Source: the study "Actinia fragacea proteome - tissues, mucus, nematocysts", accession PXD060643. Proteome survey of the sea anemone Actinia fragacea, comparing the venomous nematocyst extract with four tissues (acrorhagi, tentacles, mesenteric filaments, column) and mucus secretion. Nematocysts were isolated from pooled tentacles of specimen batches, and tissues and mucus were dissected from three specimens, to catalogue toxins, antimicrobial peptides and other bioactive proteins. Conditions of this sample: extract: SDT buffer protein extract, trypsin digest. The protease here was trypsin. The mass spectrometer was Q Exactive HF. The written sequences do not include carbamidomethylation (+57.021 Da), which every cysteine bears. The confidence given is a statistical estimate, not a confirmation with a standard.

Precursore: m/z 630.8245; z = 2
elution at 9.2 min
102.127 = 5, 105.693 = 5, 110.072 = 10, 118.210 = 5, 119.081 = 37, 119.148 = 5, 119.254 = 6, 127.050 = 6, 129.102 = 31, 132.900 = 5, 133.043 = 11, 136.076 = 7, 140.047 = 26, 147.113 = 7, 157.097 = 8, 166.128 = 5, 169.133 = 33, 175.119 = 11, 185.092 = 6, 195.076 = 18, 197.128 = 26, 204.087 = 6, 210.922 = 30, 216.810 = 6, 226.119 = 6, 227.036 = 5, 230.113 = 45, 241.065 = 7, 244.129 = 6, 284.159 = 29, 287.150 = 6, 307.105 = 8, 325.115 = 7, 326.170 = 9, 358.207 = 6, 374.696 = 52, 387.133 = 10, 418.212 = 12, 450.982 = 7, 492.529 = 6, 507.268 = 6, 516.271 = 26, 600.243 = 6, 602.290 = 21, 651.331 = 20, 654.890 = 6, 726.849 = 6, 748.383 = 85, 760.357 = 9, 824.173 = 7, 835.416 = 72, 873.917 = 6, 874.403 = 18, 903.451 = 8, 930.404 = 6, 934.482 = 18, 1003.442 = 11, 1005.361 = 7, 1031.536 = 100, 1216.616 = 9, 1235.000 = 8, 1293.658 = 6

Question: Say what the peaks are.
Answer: y1 (175.12), y6 (651.33), y6++ (326.17), y7 (748.38), y7++ (374.70), y8 (835.42), y8++ (418.21), y9 (934.48), y10 (1031.54), y10++ (516.27), b2 (230.11), y10-H2O++ (507.27), SP-CO internal (157.10), PV-CO internal (169.13), SP internal (185.09), PV internal (197.13), QP internal (226.12), PVS internal (284.16), immonium H (110.07)

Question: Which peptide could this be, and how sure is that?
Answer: TQPVSPPGGHQR
Reliability: secure, 99%
Close rivals: -